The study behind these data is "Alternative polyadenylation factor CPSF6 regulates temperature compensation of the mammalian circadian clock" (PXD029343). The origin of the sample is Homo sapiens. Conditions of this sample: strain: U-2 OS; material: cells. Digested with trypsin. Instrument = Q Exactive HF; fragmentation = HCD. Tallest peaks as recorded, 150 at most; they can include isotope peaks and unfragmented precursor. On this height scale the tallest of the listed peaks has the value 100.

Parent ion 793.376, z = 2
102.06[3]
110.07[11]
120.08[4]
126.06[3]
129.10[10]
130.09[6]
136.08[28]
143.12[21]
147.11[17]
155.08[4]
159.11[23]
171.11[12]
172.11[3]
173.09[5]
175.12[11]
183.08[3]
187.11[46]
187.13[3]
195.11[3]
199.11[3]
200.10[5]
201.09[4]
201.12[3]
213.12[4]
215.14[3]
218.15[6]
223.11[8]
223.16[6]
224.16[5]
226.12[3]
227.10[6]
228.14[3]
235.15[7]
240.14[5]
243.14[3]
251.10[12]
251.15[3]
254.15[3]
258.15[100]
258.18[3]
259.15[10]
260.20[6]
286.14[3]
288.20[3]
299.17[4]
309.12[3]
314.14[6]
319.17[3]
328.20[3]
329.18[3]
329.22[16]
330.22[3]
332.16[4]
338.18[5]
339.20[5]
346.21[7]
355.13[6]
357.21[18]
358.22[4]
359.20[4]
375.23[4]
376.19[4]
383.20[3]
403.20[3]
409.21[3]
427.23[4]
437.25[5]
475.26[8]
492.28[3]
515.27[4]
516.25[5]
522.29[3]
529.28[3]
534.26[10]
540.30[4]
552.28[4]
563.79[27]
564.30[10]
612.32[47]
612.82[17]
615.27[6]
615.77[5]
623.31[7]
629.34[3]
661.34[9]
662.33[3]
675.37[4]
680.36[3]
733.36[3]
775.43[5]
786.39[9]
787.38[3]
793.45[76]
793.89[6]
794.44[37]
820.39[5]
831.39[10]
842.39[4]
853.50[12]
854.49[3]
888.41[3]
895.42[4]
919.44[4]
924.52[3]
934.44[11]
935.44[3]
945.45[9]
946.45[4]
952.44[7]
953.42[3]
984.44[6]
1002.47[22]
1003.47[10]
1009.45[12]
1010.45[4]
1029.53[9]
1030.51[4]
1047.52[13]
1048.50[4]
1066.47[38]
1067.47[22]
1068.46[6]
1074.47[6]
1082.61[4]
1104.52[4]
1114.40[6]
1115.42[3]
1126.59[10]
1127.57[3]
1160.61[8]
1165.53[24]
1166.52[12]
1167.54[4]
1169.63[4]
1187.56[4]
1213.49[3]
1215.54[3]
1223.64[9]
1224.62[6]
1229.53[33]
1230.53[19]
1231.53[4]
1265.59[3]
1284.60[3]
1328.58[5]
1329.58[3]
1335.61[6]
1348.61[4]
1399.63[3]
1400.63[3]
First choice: SVAVYGGGSM[Oxidation]WEQAK
Est. probability: 99%
Not ruled out: none in contention
Mods: oxidation on M10
Monoisotopic mass: 1584.7242 Da
Share of listed intensity explained: 42%
Backbone bonds with an ion: 10 of 14
From protein: ATP-dependent RNA helicase DDX42 (DDX42, Q86XP3)
Protein positions: 357-371
Protein's organism: Homo sapiens
Assignments: 147.11 is y1 | 218.15 is y2 | 346.21 is y3 | 475.26 is y4 | 661.34 is y5 | 1009.45 is y9 | 1066.47 is y10 | 1229.53 is y11 | 615.27 is y11++ | 1399.63 is y13 | 187.11 is b2 | 258.15 is b3 | 357.21 is b4 | 129.10 is y1-H2O | 130.09 is y1-NH3 | 201.12 is y2-NH3 | 328.20 is y3-H2O | 329.18 is y3-NH3 | 945.45 is y9-CH4SO | 1002.47 is y10-CH4SO | 1165.53 is y11-CH4SO | 240.14 is b3-H2O | 339.20 is b4-H2O | 159.11 is a2 | 329.22 is a4 | 102.06 is imm E | 136.08 is imm Y | 259.15 is b3 iso1 | 330.22 is a4 iso1 | 358.22 is b4 iso1 | 615.77 is y11++ iso1 | 946.45 is y9-CH4SO iso1 | 1003.47 is y10-CH4SO iso1 | 1010.45 is y9 iso1 | 1067.47 is y10 iso1 | 1230.53 is y11 iso1 | 1231.53 is y11 iso2 | 1400.63 is y13 iso1
Probably mixed in: TTTLSGTAPAAGVVPSR [z=2] - 175.12 is y1 | 359.20 is y3 | 662.33 is b7 | 853.50 is y9 | 1082.61 is y12 | 1169.63 is y13